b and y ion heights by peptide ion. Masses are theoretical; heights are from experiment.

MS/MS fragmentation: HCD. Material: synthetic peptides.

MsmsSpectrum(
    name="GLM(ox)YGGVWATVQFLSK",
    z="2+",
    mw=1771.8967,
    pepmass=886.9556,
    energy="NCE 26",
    x=np.array([147.1128, 171.1128, 234.1448, 318.1482, 347.2289, 481.2115, 494.2973, 538.2330, 595.2545, 622.3559, 694.3229, 721.4243, 728.3852, 801.9029, 822.4720, 858.4449, 880.4022, 893.5091, 951.4393, 1052.4869, 1079.5884, 1151.5554, 1178.6569, 1235.6783, 1292.6997, 1455.7631]),
    RelativeIntensity=np.array([54, 53, 145, 445, 117, 41, 180, 112, 92, 210, 252, 99, 13, 126, 273, 122, 111, 447, 60, 16, 999, 11, 152, 289, 463, 334]),
    label=["y1", "b2", "y2", "b3", "y3", "b4", "y4", "b5", "b6", "y5", "b7", "y6", "y13^2", "y14^2", "y7", "y15^2", "b8", "y8", "b9", "b10", "y9", "b11", "y10", "y11", "y12", "y13"]
)

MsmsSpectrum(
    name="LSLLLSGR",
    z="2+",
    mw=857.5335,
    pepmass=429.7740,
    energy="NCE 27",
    x=np.array([175.1190, 201.1234, 216.6319, 232.1404, 273.1739, 314.2074, 319.1725, 329.7159, 373.2320, 427.2915, 432.2565, 540.3755, 545.3406, 658.4246, 745.4567]),
    RelativeIntensity=np.array([29, 332, 5, 57, 18, 195, 339, 31, 4, 63, 999, 4, 804, 604, 488]),
    label=["y1", "b2", "y4^2", "y2", "y5^2", "b3", "y3", "y6^2", "y7^2", "b4", "y4", "b5", "y5", "y6", "y7"]
)

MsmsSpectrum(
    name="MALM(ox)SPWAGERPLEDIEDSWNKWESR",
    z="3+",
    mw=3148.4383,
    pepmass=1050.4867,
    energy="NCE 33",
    x=np.array([175.1190, 203.0849, 262.1510, 316.1689, 391.1936, 463.2043, 546.7647, 577.2729, 604.2782, 705.3679, 725.3415, 819.4108, 1005.4901, 1029.4690, 1030.4952, 1092.5221, 1123.5272, 1159.0458, 1207.5491, 1252.0854, 1300.6118, 1336.5917, 1344.1279, 1417.6456, 1449.6757, 1564.7026]),
    RelativeIntensity=np.array([106, 468, 291, 416, 81, 135, 89, 168, 86, 91, 79, 135, 86, 91, 140, 350, 244, 154, 139, 111, 999, 140, 587, 135, 144, 52]),
    label=["y1", "b2", "y2", "b3", "y3", "b4", "y8^2", "y4", "y9^2", "y5", "y11^2", "y6", "y7", "b18^2", "y16^2", "y8", "y18^2", "y19^2", "y9", "y20^2", "y21^2", "y10", "y22^2", "y23^2", "y11", "y12"]
)

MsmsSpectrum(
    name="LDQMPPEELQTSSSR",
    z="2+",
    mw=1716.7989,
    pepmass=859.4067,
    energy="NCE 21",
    x=np.array([175.1190, 229.1183, 262.1510, 349.1830, 357.1768, 436.2150, 488.2173, 537.2627, 585.2701, 615.8017, 665.3213, 681.3219, 745.3512, 778.4053, 811.3655, 907.4479, 940.4081, 1053.4921, 1133.5433, 1181.5507, 1230.5961, 1282.5984, 1361.6366]),
    RelativeIntensity=np.array([4, 4, 6, 18, 338, 21, 308, 27, 51, 999, 27, 66, 67, 37, 20, 25, 20, 15, 92, 16, 812, 7, 45]),
    label=["y1", "b2", "y2", "y3", "b3", "y4", "b4", "y5", "b5", "y11^2", "y6", "y12^2", "y13^2", "y7", "b7", "y8", "b8", "b9", "y10", "b10", "y11", "b11", "y12"]
)

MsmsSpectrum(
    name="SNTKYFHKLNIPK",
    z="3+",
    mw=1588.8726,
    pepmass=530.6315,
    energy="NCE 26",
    x=np.array([147.1128, 202.0822, 244.1656, 303.1299, 356.7394, 357.2496, 425.2689, 439.7114, 471.2926, 498.8031, 503.7589, 560.3009, 580.3348, 584.3766, 594.2882, 617.3224, 644.3823, 673.8644, 694.9061, 712.4716, 722.3908, 741.3566, 878.4155]),
    RelativeIntensity=np.array([351, 380, 843, 103, 238, 86, 194, 189, 110, 66, 474, 83, 385, 438, 81, 187, 378, 774, 999, 305, 218, 80, 95]),
    label=["y1", "b2", "y2", "b3", "y6^2", "y3", "y7^2", "b7^2", "y4", "y8^2", "b8^2", "b9^2", "y9^2", "y5", "b5", "b10^2", "y10^2", "b11^2", "y11^2", "y6", "b12^2", "b6", "b7"]
)

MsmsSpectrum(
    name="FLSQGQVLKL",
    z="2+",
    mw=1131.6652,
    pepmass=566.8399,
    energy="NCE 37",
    x=np.array([132.1019, 260.1969, 261.1598, 348.1918, 373.2809, 472.3493, 476.2504, 533.2719, 600.4079, 657.4294, 661.3304, 760.3988, 785.4880, 872.5200, 985.6041]),
    RelativeIntensity=np.array([78, 999, 675, 78, 345, 231, 22, 34, 51, 420, 33, 34, 91, 989, 129]),
    label=["y1", "y2", "b2", "b3", "y3", "y4", "b4", "b5", "y5", "y6", "b6", "b7", "y7", "y8", "y9"]
)

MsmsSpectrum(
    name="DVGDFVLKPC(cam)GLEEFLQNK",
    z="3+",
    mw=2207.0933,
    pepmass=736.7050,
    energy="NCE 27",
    x=np.array([147.1128, 215.1026, 261.1557, 272.1241, 387.1510, 389.2143, 502.2984, 534.2195, 619.2977, 633.2878, 649.3668, 667.8241, 731.8716, 746.3719, 778.4094, 788.4136, 837.9478, 907.4520, 911.4820, 968.9955, 997.5062, 1020.5360, 1077.5575, 1188.5718, 1237.5881, 1334.6409, 1462.7358, 1575.8199]),
    RelativeIntensity=np.array([16, 386, 62, 84, 142, 40, 47, 96, 8, 76, 57, 232, 246, 37, 63, 309, 256, 70, 329, 120, 999, 12, 23, 13, 11, 242, 22, 7]),
    label=["y1", "b2", "y2", "b3", "b4", "y3", "y4", "b5", "y10^2", "b6", "y5", "y11^2", "y12^2", "b7", "y6", "y13^2", "y14^2", "y7", "y15^2", "y16^2", "y17^2", "y8", "y9", "b11", "y10", "y11", "y12", "y13"]
)

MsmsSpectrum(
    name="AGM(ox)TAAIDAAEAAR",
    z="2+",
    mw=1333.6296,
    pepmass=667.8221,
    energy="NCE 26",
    x=np.array([129.0659, 175.1190, 246.1561, 276.1013, 317.1932, 377.1489, 446.2358, 448.1860, 517.2729, 519.2231, 530.2751, 588.3100, 603.7928, 632.3035, 632.3073, 703.3369, 747.3342, 816.4210, 818.3713, 887.4581, 889.4084, 958.4952, 1018.4510, 1059.5430]),
    RelativeIntensity=np.array([8, 43, 39, 192, 79, 146, 77, 218, 110, 187, 3, 222, 50, 87, 87, 647, 17, 616, 14, 999, 10, 371, 6, 341]),
    label=["b2", "y1", "y2", "b3", "y3", "b4", "y4", "b5", "y5", "b6", "y11^2", "y6", "y12^2", "y13^2", "b7", "y7", "b8", "y8", "b9", "y9", "b10", "y10", "b11", "y11"]
)

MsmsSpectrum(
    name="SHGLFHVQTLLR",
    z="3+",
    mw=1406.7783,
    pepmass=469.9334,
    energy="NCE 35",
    x=np.array([175.1190, 225.0982, 282.1197, 288.2030, 340.1692, 395.2037, 401.2871, 433.7640, 453.7327, 502.3347, 507.2982, 542.2722, 563.8402, 592.3510, 630.3933, 679.3311, 729.4617, 866.5207, 1013.5891]),
    RelativeIntensity=np.array([451, 864, 87, 90, 339, 178, 74, 397, 48, 508, 194, 246, 45, 677, 999, 201, 554, 175, 45]),
    label=["y1", "b2", "b3", "y2", "b6^2", "b4", "y3", "y7^2", "b8^2", "y4", "y8^2", "b5", "y9^2", "y10^2", "y5", "b6", "y6", "y7", "y8"]
)

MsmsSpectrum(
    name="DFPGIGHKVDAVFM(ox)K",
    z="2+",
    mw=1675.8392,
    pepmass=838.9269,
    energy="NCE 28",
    x=np.array([147.1128, 263.1026, 294.1482, 417.1768, 441.2166, 611.3221, 707.8792, 724.3413, 781.4134, 825.4175, 953.5125, 1147.5929, 1236.6372, 1383.7056]),
    RelativeIntensity=np.array([214, 80, 169, 80, 189, 130, 999, 43, 430, 78, 51, 141, 73, 55]),
    label=["y1", "b2", "y2", "b4", "y3", "y5", "y13^2", "b7", "y14^2", "y7", "y8", "y10", "b12", "b13"]
)

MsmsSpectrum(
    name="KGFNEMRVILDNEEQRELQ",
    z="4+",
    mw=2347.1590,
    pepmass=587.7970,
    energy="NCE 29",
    x=np.array([147.0764, 260.1605, 432.2133, 481.7475, 516.2609, 538.2895, 545.3042, 576.2776, 594.8315, 652.3450, 653.9950, 673.3628, 697.0092, 709.3665, 734.7039, 773.8878, 802.4053, 838.4091, 1045.0103, 1045.4908]),
    RelativeIntensity=np.array([497, 76, 29, 53, 26, 244, 76, 23, 228, 412, 66, 154, 999, 430, 811, 280, 88, 61, 38, 58]),
    label=["y1", "y2", "b7^2", "b8^2", "b13^3", "b9^2", "y4", "b5", "b10^2", "b11^2", "b16^3", "y5", "b17^3", "b12^2", "b18^3", "b13^2", "y6", "b14^2", "b17^2", "y8"]
)

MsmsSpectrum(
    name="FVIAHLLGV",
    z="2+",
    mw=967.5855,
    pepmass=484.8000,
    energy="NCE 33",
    x=np.array([118.0863, 175.1077, 247.1441, 284.6657, 288.1918, 341.2078, 360.2282, 361.7316, 401.2758, 431.2653, 538.3348, 568.3242, 609.3719, 681.4083, 722.4559, 794.4923, 821.5244, 851.5138]),
    RelativeIntensity=np.array([367, 644, 999, 83, 60, 63, 85, 25, 68, 63, 424, 433, 262, 354, 598, 65, 117, 45]),
    label=["y1", "y2", "b2", "b5^2", "y3", "b6^2", "b3", "y7^2", "y4", "b4", "y5", "b5", "y6", "b6", "y7", "b7", "y8", "b8"]
)

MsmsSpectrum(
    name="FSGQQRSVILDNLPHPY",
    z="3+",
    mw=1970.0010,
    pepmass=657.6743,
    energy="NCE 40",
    x=np.array([182.0812, 257.1264, 279.1339, 352.6774, 396.1934, 416.1928, 445.7276, 513.2456, 616.3251, 704.3475, 740.3726, 791.3795, 855.3995, 868.9576, 890.4479, 968.4836, 1003.5320, 1081.5676, 1231.6429, 1345.6859, 1458.7699]),
    RelativeIntensity=np.array([122, 16, 999, 22, 55, 117, 17, 284, 44, 64, 57, 142, 117, 26, 265, 103, 104, 21, 37, 23, 24]),
    label=["y1", "y4^2", "y2", "b6^2", "b7^2", "y3", "b8^2", "y4", "b11^2", "b6", "y6", "b7", "y7", "y15^2", "b8", "y8", "b9", "y9", "b11", "b12", "b13"]
)